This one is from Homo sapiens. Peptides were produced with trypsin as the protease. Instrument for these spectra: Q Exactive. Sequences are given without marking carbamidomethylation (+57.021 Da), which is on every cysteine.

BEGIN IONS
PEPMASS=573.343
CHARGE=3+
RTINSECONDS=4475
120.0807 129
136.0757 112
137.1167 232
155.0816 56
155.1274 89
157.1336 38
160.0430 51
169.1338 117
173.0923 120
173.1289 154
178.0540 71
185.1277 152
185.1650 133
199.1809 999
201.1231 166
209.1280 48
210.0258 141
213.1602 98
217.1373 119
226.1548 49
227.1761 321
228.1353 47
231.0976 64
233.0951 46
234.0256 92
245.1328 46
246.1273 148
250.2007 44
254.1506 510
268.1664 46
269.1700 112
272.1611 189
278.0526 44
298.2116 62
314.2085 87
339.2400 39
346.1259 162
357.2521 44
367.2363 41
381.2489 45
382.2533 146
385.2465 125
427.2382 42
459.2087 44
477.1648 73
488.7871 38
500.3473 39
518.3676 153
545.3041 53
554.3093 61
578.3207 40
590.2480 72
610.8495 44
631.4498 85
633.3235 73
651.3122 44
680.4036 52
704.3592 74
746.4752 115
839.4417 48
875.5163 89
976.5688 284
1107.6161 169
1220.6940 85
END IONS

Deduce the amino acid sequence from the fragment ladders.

The neutral mass is 1717.007 Da for the 3+ precursor at m/z 573.343.

The y series is read from the C-terminus and starts from water plus a proton (19.018):
y1 155.1274: +136.1096 = K(+8.01)
y2 269.1700: +114.0426 = N
y3 382.2533: +113.0833 = L/I
y4 518.3676: +136.1143 = K(+8.01)
y5 631.4498: +113.0822 = L/I
y6 746.4752: +115.0254 = D
y7 875.5163: +129.0411 = E
y8 976.5688: +101.0525 = T
y9 1107.6161: +131.0473 = M
y10 1220.6940: +113.0779 = L/I
Delta (MH+ - last y): 497.32 = a gap, left open

b series, read from the N-terminus, starting from a proton (1.007):
b2 227.1761: +226.1688 = a gap consistent with L/I + L/I
b3 298.2116: +71.0355 = A

b 298.2116 plus y 1220.6940 differs from the neutral mass plus two protons by 200.12 = a gap consistent with L/I + S, or T + V

So far the sequence reads [226.1688 Da]A[200.12 Da]LMTEDLK(+8)LNK(+8), with masses in place of the unread parts. Any L could be I.

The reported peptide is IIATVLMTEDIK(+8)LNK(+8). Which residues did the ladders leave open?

226.1688 Da is II, whose residues add up to 226.168.
200.12 Da is TV, whose residues add up to 200.116.
Peptide mass: 1717.003 Da (calculated).

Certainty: firm, 99%
Annotated peaks: 137.1167 -> y1-H2O, 155.0816 -> AT-H2O internal, 155.1274 -> y1, 157.1336 -> IA-CO internal, 173.0923 -> AT internal, 173.1289 -> TV-CO internal, 185.1277 -> IA internal, 185.1650 -> VL-CO internal, 199.1809 -> a2, 201.1231 -> TV internal, 213.1602 -> VL internal, 217.1373 -> LM-CO internal, 227.1761 -> b2, 228.1353 -> LN internal, 231.0976 -> TE internal, 233.0951 -> MT internal, 245.1328 -> LM internal, 250.2007 -> IK(+8) internal, 254.1506 -> ATV-H2O internal, 269.1700 -> y2, 272.1611 -> ATV internal, 298.2116 -> b3, 314.2085 -> TVL internal, 346.1259 -> TED internal, 381.2489 -> b4-H2O, 382.2533 -> y3, 385.2465 -> IATV internal, 459.2087 -> TEDI internal, 477.1648 -> MTED internal, 488.7871 -> y8²⁺, 518.3676 -> y4, 545.3041 -> y9-H2O²⁺, 554.3093 -> y9²⁺, 610.8495 -> y10²⁺, 631.4498 -> y5, 746.4752 -> y6, 875.5163 -> y7, 976.5688 -> y8, 1107.6161 -> y9, 1220.6940 -> y10